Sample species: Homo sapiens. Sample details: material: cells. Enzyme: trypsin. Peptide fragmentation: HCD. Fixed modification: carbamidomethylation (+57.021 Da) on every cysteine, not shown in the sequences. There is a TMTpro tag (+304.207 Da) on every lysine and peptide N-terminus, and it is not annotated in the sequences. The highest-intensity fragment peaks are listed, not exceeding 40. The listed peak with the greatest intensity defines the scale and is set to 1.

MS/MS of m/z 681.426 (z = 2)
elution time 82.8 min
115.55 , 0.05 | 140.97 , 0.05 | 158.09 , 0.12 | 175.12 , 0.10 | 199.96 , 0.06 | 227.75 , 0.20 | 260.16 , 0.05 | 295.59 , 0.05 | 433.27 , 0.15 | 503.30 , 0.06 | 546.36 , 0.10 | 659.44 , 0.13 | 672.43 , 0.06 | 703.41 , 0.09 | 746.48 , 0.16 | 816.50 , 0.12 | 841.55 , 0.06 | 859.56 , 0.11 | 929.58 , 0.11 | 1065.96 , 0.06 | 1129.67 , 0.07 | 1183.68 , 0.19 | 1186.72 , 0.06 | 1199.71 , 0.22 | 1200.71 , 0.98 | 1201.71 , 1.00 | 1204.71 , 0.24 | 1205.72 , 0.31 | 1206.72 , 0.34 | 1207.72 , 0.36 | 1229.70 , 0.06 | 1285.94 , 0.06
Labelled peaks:
y1 +R	175.12
y5	503.30
y7 +SL	703.41
y8 +L	816.50
y9 +L	929.58
b1 +Q	433.27
b2 +L	546.36
b3 +L	659.44
b4 +S	746.48
b5 +L	859.56
y1-NH3	158.09
b5-H2O	841.55
precursor-H2O++	672.43
Rank 1: QLLSLLSAGR
Certainty: 99%
Also possible: -
Modifications: only the fixed ones | Molecular formula: C54[13C]7H109N15[15N]2O17 | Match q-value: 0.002 | Protein's organism: Homo sapiens | Measured neutral mass: 1360.837 Da | Stretches of unproven order: L6-G9